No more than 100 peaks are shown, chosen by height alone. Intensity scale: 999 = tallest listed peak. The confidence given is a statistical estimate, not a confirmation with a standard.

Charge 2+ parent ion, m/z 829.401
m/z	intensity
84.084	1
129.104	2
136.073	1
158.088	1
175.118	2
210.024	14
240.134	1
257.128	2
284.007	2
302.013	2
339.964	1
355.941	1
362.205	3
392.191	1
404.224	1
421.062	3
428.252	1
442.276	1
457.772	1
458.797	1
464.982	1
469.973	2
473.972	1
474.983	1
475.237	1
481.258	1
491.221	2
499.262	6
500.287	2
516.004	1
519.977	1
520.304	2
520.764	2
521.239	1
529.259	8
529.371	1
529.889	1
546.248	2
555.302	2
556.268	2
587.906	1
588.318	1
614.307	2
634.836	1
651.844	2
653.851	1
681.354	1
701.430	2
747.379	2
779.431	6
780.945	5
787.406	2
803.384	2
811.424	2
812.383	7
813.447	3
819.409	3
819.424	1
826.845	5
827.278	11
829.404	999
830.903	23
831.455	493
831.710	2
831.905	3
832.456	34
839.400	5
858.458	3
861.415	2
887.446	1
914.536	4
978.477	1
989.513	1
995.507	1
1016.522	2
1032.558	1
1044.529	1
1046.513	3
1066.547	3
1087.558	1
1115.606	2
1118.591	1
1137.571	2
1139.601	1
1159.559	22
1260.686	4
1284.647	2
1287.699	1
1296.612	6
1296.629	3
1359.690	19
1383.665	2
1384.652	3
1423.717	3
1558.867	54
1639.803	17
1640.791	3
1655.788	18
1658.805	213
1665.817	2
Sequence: GGGTTFAARPQDHSQK
Est. probability: 60%
Precursor neutral mass: 1656.787 Da
Interpreted peaks: y3 362.21 | y4 499.26 | y7 839.40 | y8 995.51 | y9 1066.55 | y10 1137.57 | y11 1284.65 | b6 521.24 | b9 819.41 | b11 1044.53 | b12 1159.56 | b13 1296.61 | b14 1383.67 | y1-H2O 129.10 | y4-H2O 481.26 | y8-NH3 978.48 | a11 1016.52 | precursor 2+ 829.40

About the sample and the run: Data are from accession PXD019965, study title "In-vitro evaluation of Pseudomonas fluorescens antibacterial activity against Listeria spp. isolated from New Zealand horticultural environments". The sample under study is from Pseudomonas fluorescens. Cultures grown 24 h in BHI broth, pelleted; whole-cell lysates urea-denatured, cysteines alkylated with iodoacetamide, trypsin digested; nanoLC-MS/MS on TripleTOF 6600 with information-dependent acquisition, ProteinPilot search against UniProt P. fluorescens. Experimental condition: material: cells; medium: BHI broth; time: 24 h growth; extract: whole-cell lysate, tryptic digest. The proteins had been digested by trypsin. The spectra were recorded on TripleTOF 6600.